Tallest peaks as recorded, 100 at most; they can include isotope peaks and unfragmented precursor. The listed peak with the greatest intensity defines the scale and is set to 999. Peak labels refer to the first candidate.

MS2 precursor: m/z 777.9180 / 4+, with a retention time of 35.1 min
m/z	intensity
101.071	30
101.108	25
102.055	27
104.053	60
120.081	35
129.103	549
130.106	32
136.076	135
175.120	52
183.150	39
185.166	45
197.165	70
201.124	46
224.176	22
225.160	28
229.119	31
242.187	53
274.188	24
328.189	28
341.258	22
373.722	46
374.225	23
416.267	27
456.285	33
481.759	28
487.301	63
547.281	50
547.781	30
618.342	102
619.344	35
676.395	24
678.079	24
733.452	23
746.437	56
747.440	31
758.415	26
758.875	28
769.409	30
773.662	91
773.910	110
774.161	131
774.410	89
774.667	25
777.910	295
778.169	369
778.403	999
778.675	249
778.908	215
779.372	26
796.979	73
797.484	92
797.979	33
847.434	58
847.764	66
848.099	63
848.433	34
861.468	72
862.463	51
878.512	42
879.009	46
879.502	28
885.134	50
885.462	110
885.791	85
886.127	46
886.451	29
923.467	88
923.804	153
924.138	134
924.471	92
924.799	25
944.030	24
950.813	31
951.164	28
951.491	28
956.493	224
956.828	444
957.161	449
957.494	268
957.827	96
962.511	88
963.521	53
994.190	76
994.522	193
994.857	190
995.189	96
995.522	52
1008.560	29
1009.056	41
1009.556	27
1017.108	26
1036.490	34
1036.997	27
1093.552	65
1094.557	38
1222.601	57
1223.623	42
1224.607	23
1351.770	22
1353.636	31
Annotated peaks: y24+++ M+2 957.161, y24+++ M+1 956.828, y24+++ M+3 957.494, y24+++ 956.493, y25+++ M+1 994.522, y25+++ M+2 994.857, y23+++ M+1 923.804, Imm-Y 136.076, y23+++ M+2 924.138, precursor-NH3++++ M+2 774.161, y22+++ M+1 885.462, precursor-NH3++++ M+1 773.910, y5 618.342, y25+++ M+3 995.189, b14++ M+1 797.484, y23+++ M+3 924.471, precursor-NH3++++ 773.662, precursor-NH3++++ M+3 774.410, y8 962.511, y23+++ 923.467, y22+++ M+2 885.791, y25+++ 994.190, b14++ 796.979, y7 861.468, y21+++ M+1 847.764, y9 1093.552, y4 487.301, y21+++ M+2 848.099, Imm-M 104.053, y21+++ 847.434, y10 1222.601, y6 746.437, y8 M+1 963.521, b2 242.187, y1 175.120, y9++ 547.281, y22+++ 885.134, TV internal 201.124, y6++ 373.722, b15++ M+1 879.009, y22+++ M+3 886.127, b15++ 878.512, b17++ M+1 1009.056, y9 M+1 1094.557, y5 M+1 619.344, y21+++ M+3 848.433, b4 456.285, b14++ M+2 797.979, y6 M+1 747.440, y11 1353.636, DL internal 229.119, y9++ M+1 547.781, Imm-Q 101.071, b17++ 1008.560, b2-NH3 225.160, y8++ 481.759, IVD internal 328.189, b17++ M+2 1009.556, y3 416.267, Imm-E 102.055, a1 101.108, b12++ 676.395, b16++ 944.030, y6++ M+1 374.225, b2-H2O 224.176, b3 341.258
Call: KIVDLTVLRPESLQYMEMTDKMAIQR, probability 99%
PTMs: none
Chemical formula: C135H230N36O41S3
Calculated monoisotopic mass: 3107.6181 Da
Explained intensity: 59%
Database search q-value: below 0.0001
Measured neutral mass: 3107.643 Da
Order not shown by the fragments: T6-S12, L13-Q14, I24-Q25

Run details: Species listed for the study: Nitratidesulfovibrio vulgaris str. Hildenborough and Methanococcus maripaludis S2. Recorded for this sample: material: whole cells; medium: CCMA medium, anaerobic, 37 °C; time: stationary phase. enzyme=trypsin. Instrument: Orbitrap Exploris 480, HCD.